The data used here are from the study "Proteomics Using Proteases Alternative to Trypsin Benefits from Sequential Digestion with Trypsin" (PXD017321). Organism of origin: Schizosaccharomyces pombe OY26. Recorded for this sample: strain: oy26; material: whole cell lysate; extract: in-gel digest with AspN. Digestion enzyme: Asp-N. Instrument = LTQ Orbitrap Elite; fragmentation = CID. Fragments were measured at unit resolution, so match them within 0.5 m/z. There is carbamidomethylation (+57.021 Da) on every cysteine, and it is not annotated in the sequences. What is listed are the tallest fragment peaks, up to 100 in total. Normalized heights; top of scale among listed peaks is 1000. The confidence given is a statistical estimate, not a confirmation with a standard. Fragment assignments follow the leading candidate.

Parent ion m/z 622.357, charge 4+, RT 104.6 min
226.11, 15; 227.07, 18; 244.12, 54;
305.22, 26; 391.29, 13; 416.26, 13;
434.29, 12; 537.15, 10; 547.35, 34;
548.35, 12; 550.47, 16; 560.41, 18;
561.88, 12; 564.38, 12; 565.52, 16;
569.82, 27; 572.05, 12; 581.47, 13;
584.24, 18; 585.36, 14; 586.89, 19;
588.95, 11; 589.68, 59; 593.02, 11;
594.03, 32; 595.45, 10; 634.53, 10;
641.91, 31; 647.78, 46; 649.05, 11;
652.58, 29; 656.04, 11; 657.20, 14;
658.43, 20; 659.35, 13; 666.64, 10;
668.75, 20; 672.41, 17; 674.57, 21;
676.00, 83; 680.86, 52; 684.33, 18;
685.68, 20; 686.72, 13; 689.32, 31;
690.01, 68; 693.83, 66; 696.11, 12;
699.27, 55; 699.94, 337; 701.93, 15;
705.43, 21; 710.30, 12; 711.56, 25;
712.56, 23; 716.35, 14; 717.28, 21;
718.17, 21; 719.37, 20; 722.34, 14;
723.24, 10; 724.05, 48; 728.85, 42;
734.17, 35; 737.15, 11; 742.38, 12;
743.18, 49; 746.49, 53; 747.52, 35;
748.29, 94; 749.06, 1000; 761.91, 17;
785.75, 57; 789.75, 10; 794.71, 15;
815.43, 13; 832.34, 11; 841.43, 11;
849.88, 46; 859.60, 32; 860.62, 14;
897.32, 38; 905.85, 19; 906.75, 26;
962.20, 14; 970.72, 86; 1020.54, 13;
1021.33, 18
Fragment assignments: 305.22 (y3) | 746.49 (y7) | 859.60 (y8) | 244.12 (b2) | 748.29 (y14-H2O++) | 970.72 (b18++ or y18++) | 860.62 (y8 M+1)
What it could be:
  DQFGVELGKKLAKNVLAQLETKG (prob. 99%)
Modified residues: none
Formula: C111H188N30O34
Backbone bonds with an ion: 4 of 22
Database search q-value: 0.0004
Source protein: Glucose-6-phosphate isomerase (pgi1, P78917)
Location: 508-530